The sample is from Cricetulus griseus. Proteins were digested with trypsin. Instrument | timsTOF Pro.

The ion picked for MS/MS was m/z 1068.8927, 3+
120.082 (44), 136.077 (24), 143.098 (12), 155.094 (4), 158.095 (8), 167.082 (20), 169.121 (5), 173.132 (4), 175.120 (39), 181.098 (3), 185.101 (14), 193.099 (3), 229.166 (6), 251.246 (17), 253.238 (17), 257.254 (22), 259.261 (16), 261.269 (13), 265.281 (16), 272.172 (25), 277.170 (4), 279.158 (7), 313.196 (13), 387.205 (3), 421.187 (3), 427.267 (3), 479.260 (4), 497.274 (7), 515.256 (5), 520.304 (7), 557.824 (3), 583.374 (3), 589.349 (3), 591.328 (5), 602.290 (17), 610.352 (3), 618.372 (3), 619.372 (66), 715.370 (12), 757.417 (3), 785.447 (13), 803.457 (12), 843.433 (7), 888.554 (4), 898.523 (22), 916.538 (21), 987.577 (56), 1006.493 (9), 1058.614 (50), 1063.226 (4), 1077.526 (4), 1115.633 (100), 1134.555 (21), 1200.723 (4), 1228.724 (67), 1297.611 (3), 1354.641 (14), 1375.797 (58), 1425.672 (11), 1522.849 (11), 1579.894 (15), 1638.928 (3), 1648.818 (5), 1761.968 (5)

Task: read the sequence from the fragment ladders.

Neutral mass 3203.656 Da (precursor m/z 1068.8927, 3+).

y ions: C-terminus first, starting mass water plus a proton (19.018):
y1 175.120: +156.102 = R
y2 272.172: +97.052 = P
y3 387.205: +115.033 = D
y4 515.256: +128.051 = Q
y5 602.290: +87.034 = S
y6 715.370: +113.080 = L/I
y7 843.433: +128.063 = Q
y8 1006.493: +163.060 = Y
y9 1077.526: +71.033 = A
y10 1134.555: +57.029 = G
y11 1297.611: +163.056 = Y
y12 1354.641: +57.030 = G
y13 1425.672: +71.031 = A
Delta mass, final y ion to intact peptide (MH+): 1778.99 = a gap of unknown composition

b-ion ladder, read starting at the N-terminus, from a single proton (1.007):
b ion 520.304: +519.297 = a mass that would fit N + T, or Q + S, after taking off the terminal +304.21
b ion 619.372: +99.068 = V
b ion 803.457: +184.085 = a mass that would fit P + S
b ion 916.538: +113.081 = L/I
b ion 987.577: +71.039 = A
b ion 1058.614: +71.037 = A
b ion 1115.633: +57.019 = G
b ion 1228.724: +113.091 = L/I
b ion 1375.797: +147.073 = F
b ion 1522.849: +147.052 = F

From b 1522.849, y 1425.672 and the neutral mass: 257.15 = a mass that would fit R + T

So far the sequence reads [519.297 Da]V[184.085 Da]LAAGLFF[257.15 Da]AGYGAYQLSQDPR, with masses in place of the unread parts. Each L may be isoleucine.

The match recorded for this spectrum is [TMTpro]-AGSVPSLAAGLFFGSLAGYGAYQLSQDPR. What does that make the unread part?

Gap 519.297 -> [TMTpro]-AGS (519.298)
Gap 184.085 -> PS (184.085)
Gap 257.15 -> GSL (257.138)
Calculated mass 3203.658 Da; observed 3203.656 Da.

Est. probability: 0.99
Explained peaks:
* 120.082 = immonium F
* 136.077 = immonium Y
* 158.095 = y1-17
* 175.120 = y1
* 185.101 = y3-18(2+)
* 272.172 = y2
* 387.205 = y3
* 497.274 = internal-PSLAAG
* 515.256 = y4
* 520.304 = b3
* 602.290 = y5
* 619.372 = b4
* 715.370 = y6
* 785.447 = b6-18
* 803.457 = b6
* 843.433 = y7
* 898.523 = b7-18
* 916.538 = b7
* 987.577 = b8
* 1006.493 = y8
* 1058.614 = b9
* 1063.226 = parent-17(3+)
* 1077.526 = y9
* 1115.633 = b10
* 1134.555 = y10
* 1200.723 = a11
* 1228.724 = b11
* 1297.611 = y11
* 1354.641 = y12
* 1375.797 = b12
* 1425.672 = y13
* 1522.849 = b13
* 1579.894 = b14
* 1761.968 = b16-18